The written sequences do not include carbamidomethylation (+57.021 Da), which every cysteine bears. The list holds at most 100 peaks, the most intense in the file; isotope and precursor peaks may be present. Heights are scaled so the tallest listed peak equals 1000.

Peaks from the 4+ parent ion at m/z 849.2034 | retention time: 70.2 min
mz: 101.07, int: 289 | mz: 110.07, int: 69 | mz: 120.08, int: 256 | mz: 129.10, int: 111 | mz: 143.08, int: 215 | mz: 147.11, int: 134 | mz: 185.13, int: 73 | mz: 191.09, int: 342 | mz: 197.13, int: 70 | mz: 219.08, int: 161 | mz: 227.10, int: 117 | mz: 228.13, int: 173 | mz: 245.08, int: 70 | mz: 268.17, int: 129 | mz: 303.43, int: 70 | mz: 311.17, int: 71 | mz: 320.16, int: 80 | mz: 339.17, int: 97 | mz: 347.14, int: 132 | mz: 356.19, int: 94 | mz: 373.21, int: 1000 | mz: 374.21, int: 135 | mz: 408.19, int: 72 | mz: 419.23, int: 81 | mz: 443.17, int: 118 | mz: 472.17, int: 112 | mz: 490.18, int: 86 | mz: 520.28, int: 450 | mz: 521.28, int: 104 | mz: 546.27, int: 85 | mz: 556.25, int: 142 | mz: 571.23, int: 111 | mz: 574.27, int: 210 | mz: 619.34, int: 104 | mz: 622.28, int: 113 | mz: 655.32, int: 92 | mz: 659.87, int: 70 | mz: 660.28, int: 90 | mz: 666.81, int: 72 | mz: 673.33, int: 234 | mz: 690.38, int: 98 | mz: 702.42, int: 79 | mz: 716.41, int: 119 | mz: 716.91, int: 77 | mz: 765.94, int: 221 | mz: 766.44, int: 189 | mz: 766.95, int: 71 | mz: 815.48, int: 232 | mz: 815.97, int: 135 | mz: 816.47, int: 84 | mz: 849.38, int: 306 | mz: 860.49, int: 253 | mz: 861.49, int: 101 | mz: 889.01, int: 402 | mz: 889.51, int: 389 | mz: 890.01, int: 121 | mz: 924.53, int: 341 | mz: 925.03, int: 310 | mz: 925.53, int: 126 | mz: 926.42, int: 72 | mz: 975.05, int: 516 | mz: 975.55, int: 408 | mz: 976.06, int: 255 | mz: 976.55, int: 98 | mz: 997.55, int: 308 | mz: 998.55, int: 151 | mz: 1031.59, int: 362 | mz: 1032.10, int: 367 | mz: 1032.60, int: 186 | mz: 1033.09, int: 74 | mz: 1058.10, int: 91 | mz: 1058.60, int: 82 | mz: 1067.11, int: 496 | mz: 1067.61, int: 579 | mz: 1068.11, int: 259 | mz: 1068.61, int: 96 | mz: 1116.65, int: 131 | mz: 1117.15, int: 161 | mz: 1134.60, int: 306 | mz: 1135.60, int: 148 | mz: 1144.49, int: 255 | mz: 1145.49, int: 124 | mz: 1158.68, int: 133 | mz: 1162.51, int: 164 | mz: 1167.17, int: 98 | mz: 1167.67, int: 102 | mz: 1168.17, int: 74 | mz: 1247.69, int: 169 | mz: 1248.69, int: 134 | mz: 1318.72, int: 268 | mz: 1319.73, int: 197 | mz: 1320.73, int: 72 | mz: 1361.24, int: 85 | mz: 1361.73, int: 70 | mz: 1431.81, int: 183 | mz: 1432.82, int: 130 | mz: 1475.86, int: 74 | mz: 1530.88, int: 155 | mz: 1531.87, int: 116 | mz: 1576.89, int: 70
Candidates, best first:
* SMQGGLVGSDETVALTAFVVIALHHGLAVFPEK, 99%
Molecular formula: C154H245N39O45S
Calculated mass: 3392.7802 Da
Mass error: +1.3 ppm
Bonds covered: 24 of 32
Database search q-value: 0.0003
Measured neutral mass: 3392.784 Da
Residues the ladder does not order: S1-M2, G4-L6, G8-E11, G26-L27, P31-E32
Assigned peaks: imm(Q) = 101.07, imm(H) = 110.07, imm(F) = 120.08, y1-H2O = 129.10, y1 = 147.11, int. AL = 185.13, a2 = 191.09, b2 = 219.08, int. PE = 227.10, int. GGL = 228.13, int. DE = 245.08, int. TAF = 320.16, b3 = 347.14, int. QGGL = 356.19, y3 = 373.21, y3 M+1 = 374.21, int. TAFV = 419.23, b5-H2O = 443.17, y4 = 520.28, y4 M+1 = 521.28, a6 = 546.27, b6-H2O = 556.25, b6 = 574.27, y5 = 619.34, b7-H2O = 655.32, y12(2+) = 659.87, b7 = 673.33, y6 = 690.38, y13(2+) = 716.41, y13(2+) M+1 = 716.91, y14(2+) = 765.94, y14(2+) M+1 = 766.44, y14(2+) M+2 = 766.95, y15(2+) = 815.48, y15(2+) M+1 = 815.97, y15(2+) M+2 = 816.47, y8 = 860.49, y8 M+1 = 861.49, y16(2+) = 889.01, y16(2+) M+1 = 889.51, y16(2+) M+2 = 890.01, y17(2+) = 924.53, y17(2+) M+1 = 925.03, y17(2+) M+2 = 925.53, y18(2+) = 975.05, y18(2+) M+1 = 975.55, y18(2+) M+2 = 976.06, y18(2+) M+3 = 976.55, y9 = 997.55, y9 M+1 = 998.55, y19(2+) = 1031.59, y19(2+) M+1 = 1032.10, y19(2+) M+2 = 1032.60, y19(2+) M+3 = 1033.09, y20-H2O(2+) = 1058.10, y20-H2O(2+) M+1 = 1058.60, y20(2+) = 1067.11, y20(2+) M+1 = 1067.61, y20(2+) M+2 = 1068.11, y20(2+) M+3 = 1068.61, y21(2+) = 1116.65, y21(2+) M+1 = 1117.15, y10 = 1134.60, y10 M+1 = 1135.60, b12-H2O = 1144.49, b12-H2O M+1 = 1145.49, b12 = 1162.51, y22(2+) = 1167.17, y22(2+) M+1 = 1167.67, y22(2+) M+2 = 1168.17, y11 = 1247.69, y11 M+1 = 1248.69, y12 = 1318.72, y12 M+1 = 1319.73, y12 M+2 = 1320.73, y26(2+) = 1361.24, y26(2+) M+1 = 1361.73, y13 = 1431.81, y13 M+1 = 1432.82, y14 = 1530.88, y14 M+1 = 1531.87

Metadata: Proteolysis was carried out with trypsin. MS used: Q Exactive HF-X.